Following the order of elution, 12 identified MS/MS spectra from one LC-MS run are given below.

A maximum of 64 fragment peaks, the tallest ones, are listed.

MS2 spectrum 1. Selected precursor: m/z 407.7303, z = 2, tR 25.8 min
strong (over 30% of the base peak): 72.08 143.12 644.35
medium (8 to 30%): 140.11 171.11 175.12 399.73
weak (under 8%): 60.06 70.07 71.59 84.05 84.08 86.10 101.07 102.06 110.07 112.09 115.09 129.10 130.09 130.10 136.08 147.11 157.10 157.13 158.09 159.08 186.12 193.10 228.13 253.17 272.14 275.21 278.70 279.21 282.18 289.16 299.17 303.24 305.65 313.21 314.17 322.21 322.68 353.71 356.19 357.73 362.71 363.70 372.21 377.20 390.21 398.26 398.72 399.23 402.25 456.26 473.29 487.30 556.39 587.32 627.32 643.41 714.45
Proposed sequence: AVGNK(+56.03)NR 0.90
PTMs: propionylation on K5
Molecular formula: C33H59N13O11
Matched intensity: 74%
Order taken from the database: none
Assignments:
ion	m/z
y1	175.12
y2	289.16
y3	473.29
y4	587.32
y5	644.35
y5^2	322.68
y6^2	372.21
b2	171.11
b3	228.13
y1-NH3	158.09
y2-NH3	272.14
y3-NH3	456.26
y5-NH3	627.32
y5-NH3^2	314.17
y6-NH3^2	363.70
a2	143.12
parent-H2O^2	398.72
internal VG-CO	129.10
internal VG	157.10
internal NK(+56.03)	299.17
internal GNK(+56.03)	356.19
immonium V	72.08
immonium R-NH3	112.09

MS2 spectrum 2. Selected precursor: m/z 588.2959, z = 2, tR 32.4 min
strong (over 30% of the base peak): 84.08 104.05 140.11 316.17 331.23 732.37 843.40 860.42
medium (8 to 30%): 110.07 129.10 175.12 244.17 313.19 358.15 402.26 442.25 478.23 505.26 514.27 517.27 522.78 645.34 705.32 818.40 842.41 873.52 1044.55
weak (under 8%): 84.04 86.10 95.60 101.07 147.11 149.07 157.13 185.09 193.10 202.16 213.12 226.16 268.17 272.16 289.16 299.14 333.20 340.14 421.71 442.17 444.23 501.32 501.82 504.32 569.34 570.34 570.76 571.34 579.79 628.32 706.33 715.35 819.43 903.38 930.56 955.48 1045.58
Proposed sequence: MK(+56.03)QSQDLNR 0.90
PTMs: propionylation on K2
Molecular formula: C47H82N16O17S
Matched intensity: 46%
Order taken from the database: D6-L7
Assignments:
ion	m/z
y1	175.12
y2	289.16
y4	517.27
y5	645.34
y6	732.37
y7	860.42
y8	1044.55
y8^2	522.78
b2	316.17
b3	444.23
y7-H2O	842.41
y7-NH3	843.40
y7-H2O^2	421.71
b2-NH3	299.14
parent-NH3^2	579.79
internal K(+56.03)Q	313.19
immonium Q-NH3	84.04
immonium L/I	86.10
immonium Q	101.07
immonium M	104.05

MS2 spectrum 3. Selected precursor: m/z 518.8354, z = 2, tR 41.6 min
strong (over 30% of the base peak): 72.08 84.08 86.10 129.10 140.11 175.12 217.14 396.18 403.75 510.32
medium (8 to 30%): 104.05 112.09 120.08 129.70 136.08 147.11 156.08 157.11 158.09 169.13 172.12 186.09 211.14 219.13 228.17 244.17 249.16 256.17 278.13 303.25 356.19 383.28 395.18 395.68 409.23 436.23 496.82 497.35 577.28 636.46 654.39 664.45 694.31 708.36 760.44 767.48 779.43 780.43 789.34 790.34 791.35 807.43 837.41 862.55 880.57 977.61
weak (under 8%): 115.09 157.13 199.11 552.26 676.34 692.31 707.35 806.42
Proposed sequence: RILPK(+56.03)PTR 0.90
PTMs: propionylation on K5
Molecular formula: C47H85N15O11
Matched intensity: 27%
Order taken from the database: P4-K5, P6-T7
Assignments:
ion	m/z
y1	175.12
y5	654.39
y6	767.48
y7	880.57
b3	383.28
b5	664.45
b7	862.55
y1-H2O	157.11
y1-NH3	158.09
y3-NH3	356.19
a5	636.46
parent-NH3^2	510.32
immonium L/I	86.10
immonium R-NH3	112.09

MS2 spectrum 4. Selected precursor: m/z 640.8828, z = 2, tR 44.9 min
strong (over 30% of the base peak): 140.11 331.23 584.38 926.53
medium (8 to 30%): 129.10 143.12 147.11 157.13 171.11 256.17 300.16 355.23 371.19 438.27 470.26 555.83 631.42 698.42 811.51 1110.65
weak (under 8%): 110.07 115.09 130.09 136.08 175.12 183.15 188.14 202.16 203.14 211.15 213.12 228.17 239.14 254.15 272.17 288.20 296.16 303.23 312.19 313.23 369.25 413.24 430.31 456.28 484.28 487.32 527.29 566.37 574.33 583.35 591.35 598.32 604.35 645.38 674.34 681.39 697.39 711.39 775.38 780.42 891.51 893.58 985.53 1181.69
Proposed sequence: VAK(+56.03)DLNPGVK(+56.03)K 0.90
PTMs: propionylation on K3 and propionylation on K10
Molecular formula: C58H101N15O17
Matched intensity: 64%
Order taken from the database: none
Assignments:
ion	m/z
y1	147.11
y2	331.23
y3	430.31
y4	487.32
y5	584.38
y6	698.42
y7	811.51
y8	926.53
y9	1110.65
y9^2	555.83
y10	1181.69
y10^2	591.35
b2	171.11
b3	355.23
b4	470.26
b5	583.35
b6	697.39
y1-H2O	129.10
y1-NH3	130.09
y2-H2O	313.23
y6-NH3	681.39
a2	143.12
internal AK(+56.03)-CO	228.17
internal PGV	254.15
internal AK(+56.03)	256.17
internal K(+56.03)D	300.16
internal AK(+56.03)D	371.19
internal K(+56.03)DL	413.24
internal PGVK(+56.03)	438.27
internal AK(+56.03)DL	484.28
internal K(+56.03)DLN	527.29

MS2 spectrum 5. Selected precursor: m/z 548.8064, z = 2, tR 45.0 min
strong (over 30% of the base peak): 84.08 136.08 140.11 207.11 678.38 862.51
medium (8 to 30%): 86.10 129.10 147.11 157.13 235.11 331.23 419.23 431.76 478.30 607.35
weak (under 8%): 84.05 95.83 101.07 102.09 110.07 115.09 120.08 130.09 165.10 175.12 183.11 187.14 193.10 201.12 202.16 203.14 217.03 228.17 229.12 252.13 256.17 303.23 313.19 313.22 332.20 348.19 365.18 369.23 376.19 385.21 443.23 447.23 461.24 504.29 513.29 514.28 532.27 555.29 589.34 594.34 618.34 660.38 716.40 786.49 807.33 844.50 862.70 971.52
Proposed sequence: AYK(+56.03)AEFK(+56.03)K 0.90
PTMs: propionylation on K3 and propionylation on K7
Molecular formula: C53H81N11O14
Matched intensity: 68%
Order taken from the database: none
Assignments:
ion	m/z
y1	147.11
y2	331.23
y3	478.30
y4	607.35
y5	678.38
y6	862.51
y6^2	431.76
y7^2	513.29
b2	235.11
b3	419.23
y1-H2O	129.10
y1-NH3	130.09
y2-H2O	313.22
y4-H2O	589.34
y5-H2O	660.38
y6-H2O	844.50
y7-H2O^2	504.29
a2	207.11
internal K(+56.03)A-CO	228.17
internal K(+56.03)A	256.17
internal FK(+56.03)	332.20
internal YK(+56.03)	348.19
internal K(+56.03)AE	385.21
internal EFK(+56.03)-H2O	443.23
internal EFK(+56.03)	461.24
internal K(+56.03)AEF	532.27
immonium E-H2O	84.05
immonium K-NH3	84.08
immonium F	120.08
immonium Y	136.08

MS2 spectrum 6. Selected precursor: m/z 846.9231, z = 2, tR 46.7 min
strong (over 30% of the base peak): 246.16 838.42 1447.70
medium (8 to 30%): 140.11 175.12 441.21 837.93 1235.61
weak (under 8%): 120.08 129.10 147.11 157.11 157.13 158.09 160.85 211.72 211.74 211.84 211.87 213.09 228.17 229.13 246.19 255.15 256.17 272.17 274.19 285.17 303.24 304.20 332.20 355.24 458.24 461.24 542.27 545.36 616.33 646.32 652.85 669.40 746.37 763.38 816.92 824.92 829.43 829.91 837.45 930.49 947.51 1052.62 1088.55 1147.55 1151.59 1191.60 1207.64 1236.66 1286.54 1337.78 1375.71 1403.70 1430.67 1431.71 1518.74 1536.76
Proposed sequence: RQQEGFK(+56.03)GTFPDAR 0.90
PTMs: propionylation on K7
Molecular formula: C74H113N23O23
Matched intensity: 71%
Order taken from the database: Q3-E4, G5-F6, G8-T9, P11-D12
Assignments:
ion	m/z
y1	175.12
y2	246.16
y4	458.24
y7	763.38
y8	947.51
y10	1151.59
y13	1536.76
b2	285.17
b4	542.27
b6	746.37
b7	930.49
b9	1088.55
b10	1235.61
b12	1447.70
b13	1518.74
y1-H2O	157.11
y1-NH3	158.09
y2-NH3	229.13
y4-NH3	441.21
b12-NH3	1430.67
parent-H2O^2	837.93
parent-NH3^2	838.42
internal PD	213.09
internal FK(+56.03)-CO	304.20
internal FK(+56.03)	332.20
immonium F	120.08

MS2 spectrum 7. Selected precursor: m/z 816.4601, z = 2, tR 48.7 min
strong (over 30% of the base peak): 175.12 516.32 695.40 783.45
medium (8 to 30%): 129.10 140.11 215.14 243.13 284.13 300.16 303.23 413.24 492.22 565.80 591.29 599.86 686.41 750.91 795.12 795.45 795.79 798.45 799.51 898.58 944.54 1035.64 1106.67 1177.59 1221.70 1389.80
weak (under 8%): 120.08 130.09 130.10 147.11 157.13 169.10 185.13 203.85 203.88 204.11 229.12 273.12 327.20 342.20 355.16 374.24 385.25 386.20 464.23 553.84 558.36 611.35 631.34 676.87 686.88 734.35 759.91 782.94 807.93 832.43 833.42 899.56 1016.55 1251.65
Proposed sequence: IEPADAHVLQK(+56.03)NLK 0.90
PTMs: propionylation on K11
Molecular formula: C73H122N20O22
Matched intensity: 42%
Order taken from the database: P3-A4, L9-Q10, N12-L13
Assignments:
ion	m/z
y1	147.11
y3	374.24
y4	558.36
y6	799.51
y7	898.58
y8	1035.64
y9	1106.67
y9^2	553.84
y10	1221.70
y10^2	611.35
y12	1389.80
y12^2	695.40
y13^2	759.91
b2	243.13
b7	734.35
b8	833.42
y1-H2O	129.10
y1-NH3	130.09
y12-NH3^2	686.88
y13-H2O^2	750.91
a2	215.14
internal PAD	284.13
internal PADA	355.16
internal PADAH	492.22
internal PADAHV	591.29

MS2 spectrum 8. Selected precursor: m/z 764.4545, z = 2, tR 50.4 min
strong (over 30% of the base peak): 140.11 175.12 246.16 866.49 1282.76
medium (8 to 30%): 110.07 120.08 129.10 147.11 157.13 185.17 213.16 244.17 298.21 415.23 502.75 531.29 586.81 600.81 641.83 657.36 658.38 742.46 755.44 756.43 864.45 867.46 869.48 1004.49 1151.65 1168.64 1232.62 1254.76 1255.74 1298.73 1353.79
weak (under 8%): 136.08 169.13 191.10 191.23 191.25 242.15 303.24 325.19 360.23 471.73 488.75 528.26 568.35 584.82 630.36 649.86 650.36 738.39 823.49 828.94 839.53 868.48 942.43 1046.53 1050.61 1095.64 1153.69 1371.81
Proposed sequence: VIFTK(+56.03)PVRGVEAR 0.90
PTMs: propionylation on K5
Molecular formula: C70H118N20O18
Matched intensity: 47%
Order taken from the database: V1-I2, T4-R8, G9-E11
Assignments:
ion	m/z
y1	175.12
y2	246.16
y5	531.29
y11^2	658.38
b2	213.16
b3	360.23
b11	1282.76
b12	1353.79
y8-NH3	866.49
y9-NH3	1050.61
y10-NH3	1151.65
y11-NH3	1298.73
y11-NH3^2	649.86
b10-H2O^2	568.35
a2	185.17
a11	1254.76
parent-H2O^2	755.44
immonium F	120.08
y11-NH3^2 M+1	650.36

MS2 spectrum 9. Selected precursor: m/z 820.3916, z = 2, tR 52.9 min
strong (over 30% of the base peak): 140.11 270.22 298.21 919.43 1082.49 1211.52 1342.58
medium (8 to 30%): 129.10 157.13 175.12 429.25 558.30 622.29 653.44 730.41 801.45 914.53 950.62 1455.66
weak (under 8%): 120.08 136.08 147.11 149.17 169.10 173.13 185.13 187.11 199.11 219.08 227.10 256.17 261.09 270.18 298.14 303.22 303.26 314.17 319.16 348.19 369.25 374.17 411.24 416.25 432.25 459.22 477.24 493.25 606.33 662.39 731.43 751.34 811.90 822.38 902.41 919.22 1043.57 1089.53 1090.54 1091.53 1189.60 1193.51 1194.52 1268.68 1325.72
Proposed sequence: K(+56.03)LMEYPAEENGFR 0.90
PTMs: propionylation on K1
Molecular formula: C73H110N18O23S
Matched intensity: 60%
Order taken from the database: N10-F12
Assignments:
ion	m/z
y1	175.12
y4	493.25
y5	622.29
y6	751.34
y7	822.38
y8	919.43
y9	1082.49
y11	1342.58
y12	1455.66
b2	298.21
b3	429.25
b4	558.30
y10-NH3	1194.52
b3-H2O	411.24
a1	157.13
a2	270.22
internal PA	169.10
internal ME	261.09
internal PAE	298.14
internal LME	374.17
immonium F	120.08
immonium Y	136.08

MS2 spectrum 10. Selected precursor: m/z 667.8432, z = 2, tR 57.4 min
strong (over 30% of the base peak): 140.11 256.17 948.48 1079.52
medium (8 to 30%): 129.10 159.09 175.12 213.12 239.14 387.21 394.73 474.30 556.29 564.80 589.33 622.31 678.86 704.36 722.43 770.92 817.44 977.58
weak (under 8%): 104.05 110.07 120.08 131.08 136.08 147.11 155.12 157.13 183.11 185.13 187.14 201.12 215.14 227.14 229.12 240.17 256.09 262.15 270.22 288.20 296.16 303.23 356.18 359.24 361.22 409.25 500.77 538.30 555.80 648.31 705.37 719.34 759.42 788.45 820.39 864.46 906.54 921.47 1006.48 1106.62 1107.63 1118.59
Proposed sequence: AK(+56.03)MMLDDIVSR 0.90
PTMs: propionylation on K2
Molecular formula: C56H99N15O18S2
Matched intensity: 39%
Order taken from the database: A1-K2
Assignments:
ion	m/z
y1	175.12
y2	262.15
y3	361.22
y4	474.30
y5	589.33
y6	704.36
y7	817.44
y8	948.48
y9	1079.52
b2	256.17
b3	387.21
b2-NH3	239.14
immonium M	104.05

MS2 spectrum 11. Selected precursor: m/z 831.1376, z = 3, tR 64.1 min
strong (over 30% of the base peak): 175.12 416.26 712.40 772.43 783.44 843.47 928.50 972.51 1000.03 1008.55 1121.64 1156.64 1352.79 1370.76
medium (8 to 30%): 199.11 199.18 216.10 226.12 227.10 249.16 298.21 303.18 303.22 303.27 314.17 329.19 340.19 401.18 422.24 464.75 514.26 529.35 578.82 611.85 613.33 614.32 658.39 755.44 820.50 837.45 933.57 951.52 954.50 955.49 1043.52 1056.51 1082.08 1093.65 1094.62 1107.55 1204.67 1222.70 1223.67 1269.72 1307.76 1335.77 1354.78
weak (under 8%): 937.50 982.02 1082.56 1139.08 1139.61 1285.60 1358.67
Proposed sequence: REDLVVAPAGITLK(+56.03)EANEILQR 0.90
PTMs: propionylation on K14
Molecular formula: C109H187N31O35
Matched intensity: 65%
Order taken from the database: R1-D3, P8-A9
Assignments:
ion	m/z
y1	175.12
y2	303.18
y3	416.26
y4	529.35
y5	658.39
y6	772.43
y7	843.47
y7^2	422.24
y8	972.51
y9	1156.64
y9^2	578.82
y10	1269.72
y11	1370.76
b3	401.18
b4	514.26
b5	613.33
b6	712.40
b7	783.44
b9	951.52
b10	1008.55
b11	1121.64
b12^2	611.85
b13	1335.77
b18^2	982.02
y8-H2O	954.50
y8-NH3	955.49
y9-NH3	1139.61
y20-H2O^2	1094.62
b12-H2O	1204.67
a11	1093.65
internal PAG	226.12
internal LK(+56.03)	298.21
internal K(+56.03)E	314.17

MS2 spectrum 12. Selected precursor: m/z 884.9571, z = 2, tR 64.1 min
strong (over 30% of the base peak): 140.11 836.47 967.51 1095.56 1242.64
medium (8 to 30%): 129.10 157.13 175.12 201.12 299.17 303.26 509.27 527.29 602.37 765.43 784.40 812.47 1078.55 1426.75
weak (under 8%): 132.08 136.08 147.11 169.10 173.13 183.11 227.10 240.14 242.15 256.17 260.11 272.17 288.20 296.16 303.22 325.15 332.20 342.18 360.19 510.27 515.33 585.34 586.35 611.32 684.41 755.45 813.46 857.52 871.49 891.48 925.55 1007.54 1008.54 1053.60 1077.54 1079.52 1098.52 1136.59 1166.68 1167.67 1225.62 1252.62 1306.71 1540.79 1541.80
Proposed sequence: EVNK(+56.03)FQMAYSNLLR 0.90
PTMs: propionylation on K4
Molecular formula: C79H125N21O23S
Matched intensity: 56%
Order taken from the database: E1-V2, N11-L12
Assignments:
ion	m/z
y1	175.12
y2	288.20
y4	515.33
y5	602.37
y6	765.43
y7	836.47
y8	967.51
y9	1095.56
y10	1242.64
y11	1426.75
y12	1540.79
b4	527.29
y5-NH3	585.34
y9-NH3	1078.55
y10-NH3	1225.62
b3-H2O	325.15
b4-H2O	509.27
b6-H2O	784.40
a2	201.12
internal QM	260.11
internal NK(+56.03)	299.17
internal K(+56.03)F	332.20
immonium Y	136.08
y12 M+1	1541.80

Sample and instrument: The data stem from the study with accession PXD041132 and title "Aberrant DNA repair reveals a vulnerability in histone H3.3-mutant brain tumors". Origin (species): Homo sapiens. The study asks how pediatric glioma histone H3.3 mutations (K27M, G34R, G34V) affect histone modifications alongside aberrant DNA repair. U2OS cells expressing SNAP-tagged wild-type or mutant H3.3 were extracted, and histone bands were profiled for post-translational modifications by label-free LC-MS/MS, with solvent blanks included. The sample: strain: U2OS; material: cells (histone gel bands from total extract). Protein cleavage by trypsin. The peptide ions were fragmented by HCD; the mass spectrometer was Q Exactive HF.